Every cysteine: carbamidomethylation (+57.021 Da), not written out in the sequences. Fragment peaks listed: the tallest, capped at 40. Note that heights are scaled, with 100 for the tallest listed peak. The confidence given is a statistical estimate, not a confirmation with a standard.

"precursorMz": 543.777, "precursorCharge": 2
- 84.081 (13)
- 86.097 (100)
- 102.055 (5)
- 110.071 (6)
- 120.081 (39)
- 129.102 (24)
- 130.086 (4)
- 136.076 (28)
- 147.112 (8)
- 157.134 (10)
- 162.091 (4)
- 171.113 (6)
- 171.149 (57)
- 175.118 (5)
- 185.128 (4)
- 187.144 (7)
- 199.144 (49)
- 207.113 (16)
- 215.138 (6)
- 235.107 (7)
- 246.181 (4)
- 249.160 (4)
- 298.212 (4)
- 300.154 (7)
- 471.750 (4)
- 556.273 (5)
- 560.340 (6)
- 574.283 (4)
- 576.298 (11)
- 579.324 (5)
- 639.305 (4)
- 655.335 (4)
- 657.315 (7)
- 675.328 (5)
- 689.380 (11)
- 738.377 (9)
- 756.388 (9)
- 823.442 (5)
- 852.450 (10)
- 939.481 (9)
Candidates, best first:
1. FSYIEQTAK, probability 0.99
Theoretical neutral mass: 1085.5393 Da
Explained intensity: 54%
Bond coverage: 5 of 8
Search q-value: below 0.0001
Protein's organism: Bacillus atrophaeus
Neutral mass: 1085.539 Da
Order not shown by the fragments: E5-A8
Marked peaks: 86.097: immonium L/I, 120.081: immonium F, 136.076: immonium Y, 129.102: y1-H2O, 207.113: a2, 84.081: immonium K-NH3, 689.380: y6, 576.298: y5, 852.450: y7, 939.481: y8, 147.112: y1, 235.107: b2, 102.055: immonium E, 130.086: y1-NH3

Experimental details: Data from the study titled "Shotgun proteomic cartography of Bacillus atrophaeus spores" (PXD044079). Taxon: Bacillus atrophaeus ATCC 9372. Recorded for this sample: strain: ATCC 9372; material: spores; extract: SDS-PAGE single band, trypsin digest. The digest was prepared with trypsin. These spectra were measured on Q Exactive HF.